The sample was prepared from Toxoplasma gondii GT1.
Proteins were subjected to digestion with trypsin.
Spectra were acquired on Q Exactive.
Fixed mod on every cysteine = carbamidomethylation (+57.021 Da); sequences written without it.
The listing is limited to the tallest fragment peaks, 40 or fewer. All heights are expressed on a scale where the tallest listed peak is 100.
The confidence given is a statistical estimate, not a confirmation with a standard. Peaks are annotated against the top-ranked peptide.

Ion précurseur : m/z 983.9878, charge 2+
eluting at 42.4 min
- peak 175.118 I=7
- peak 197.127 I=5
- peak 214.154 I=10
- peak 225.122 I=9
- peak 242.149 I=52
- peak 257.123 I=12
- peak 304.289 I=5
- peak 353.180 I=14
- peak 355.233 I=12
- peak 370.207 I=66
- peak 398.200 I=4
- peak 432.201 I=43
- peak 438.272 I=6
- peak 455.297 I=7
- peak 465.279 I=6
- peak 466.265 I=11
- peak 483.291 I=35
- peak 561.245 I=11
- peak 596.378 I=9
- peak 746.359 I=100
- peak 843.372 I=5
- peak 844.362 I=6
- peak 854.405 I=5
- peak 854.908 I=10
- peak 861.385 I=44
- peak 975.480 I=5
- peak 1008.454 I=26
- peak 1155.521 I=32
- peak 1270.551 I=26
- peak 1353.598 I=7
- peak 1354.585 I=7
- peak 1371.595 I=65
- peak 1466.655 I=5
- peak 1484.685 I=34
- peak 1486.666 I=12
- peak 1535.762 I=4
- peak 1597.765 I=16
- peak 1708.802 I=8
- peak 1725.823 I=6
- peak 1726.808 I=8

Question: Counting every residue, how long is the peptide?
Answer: 16 residues in total.

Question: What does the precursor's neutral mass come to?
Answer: Multiplying (m/z − 1.00728) by 2 gives a neutral mass of 1965.961 Da.

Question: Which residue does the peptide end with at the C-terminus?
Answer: Residue: arginine (R).

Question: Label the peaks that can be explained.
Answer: 175.118 = y1, 432.201 = y3, 561.245 = y4, 746.359 = y6, 861.385 = y7, 1008.454 = y8, 1155.521 = y9, 1270.551 = y10, 1371.595 = y11, 1484.685 = y12, 1597.765 = y13, 1725.823 = y14, 242.149 = b2, 370.207 = b3, 483.291 = b4, 596.378 = b5, 1535.762 = b13, 843.372 = y7-H2O, 844.362 = y7-NH3, 1353.598 = y11-H2O, 1708.802 = y14-NH3, 854.405 = y14-H2O++, 854.908 = y14-NH3++, 225.122 = b2-NH3, 353.180 = b3-NH3, 465.279 = b4-H2O, 466.265 = b4-NH3, 214.154 = a2, 455.297 = a4, 975.480 = precursor-NH3++, 257.123 = int QQ, 355.233 = int QLI

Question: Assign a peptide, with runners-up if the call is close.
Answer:
1) IQQLITDFFN[Deamidated]GKEPCR: 0.99

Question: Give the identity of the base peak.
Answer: It is y6 at m/z 746.359: the last 6 residues (GKEPCR), charge 1+.

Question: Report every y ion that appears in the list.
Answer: y1, y3, y4, y6, y7, y8, y9, y10, y11, y12, y13 and y14.

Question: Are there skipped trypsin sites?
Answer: The peptide has 1, after K12.